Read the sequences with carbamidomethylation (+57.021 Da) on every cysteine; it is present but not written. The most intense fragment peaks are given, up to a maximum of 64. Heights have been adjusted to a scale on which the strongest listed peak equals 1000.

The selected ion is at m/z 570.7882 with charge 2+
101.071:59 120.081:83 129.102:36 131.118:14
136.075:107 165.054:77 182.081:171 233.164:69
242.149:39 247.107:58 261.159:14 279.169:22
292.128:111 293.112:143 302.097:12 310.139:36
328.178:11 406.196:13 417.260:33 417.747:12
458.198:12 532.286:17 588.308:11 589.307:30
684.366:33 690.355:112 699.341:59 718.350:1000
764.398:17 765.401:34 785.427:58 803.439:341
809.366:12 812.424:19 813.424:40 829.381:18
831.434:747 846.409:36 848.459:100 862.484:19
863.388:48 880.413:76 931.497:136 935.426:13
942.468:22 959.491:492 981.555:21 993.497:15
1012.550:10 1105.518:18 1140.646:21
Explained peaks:
* 182.081 = y1 +Y
* 310.139 = y2 +Q
* 880.413 = y7
* 993.497 = y8 +I
* 261.159 = b2 +FI
* 417.260 = b3 +R
* 532.286 = b4 +D
* 589.307 = b5 +G
* 718.350 = b6 +E
* 831.434 = b7 +L
* 959.491 = b8 +Q
* 292.128 = y2-H2O
* 293.112 = y2-NH3
* 406.196 = y3-NH3
* 863.388 = y7-NH3
* 813.424 = b7-H2O
* 942.468 = b8-NH3
* 233.164 = a2
* 690.355 = a6
* 803.439 = a7
* 931.497 = a8
* 242.149 = LQ internal
* 302.097 = DGE internal
* 458.198 = RDGE internal
* 101.071 = immonium Q
* 120.081 = immonium F
* 136.075 = immonium Y
Proposed sequence: FIRDGELQY [secure, 99%]
Formula: C52H77N13O16
Mass error: +0.6 ppm
Bond coverage: 8 of 8
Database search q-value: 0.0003
Protein: Protein angel homolog 1 (ANGEL1, Q9UNK9)
Position in protein: 445-453

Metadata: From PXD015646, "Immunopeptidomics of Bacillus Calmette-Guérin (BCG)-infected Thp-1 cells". Experimental condition: organism: Homo sapiens infected with Mycobacterium bovis BCG; strain: THP-1; material: macrophage-like cells (PMA-differentiated); treatment: infection with BCG-GFP; extract: HLA class I-bound peptides (W6/32 immunoprecipitation); fraction: pooled odd HPLC fractions. Protease: none. MS/MS acquired on Orbitrap Fusion Lumos.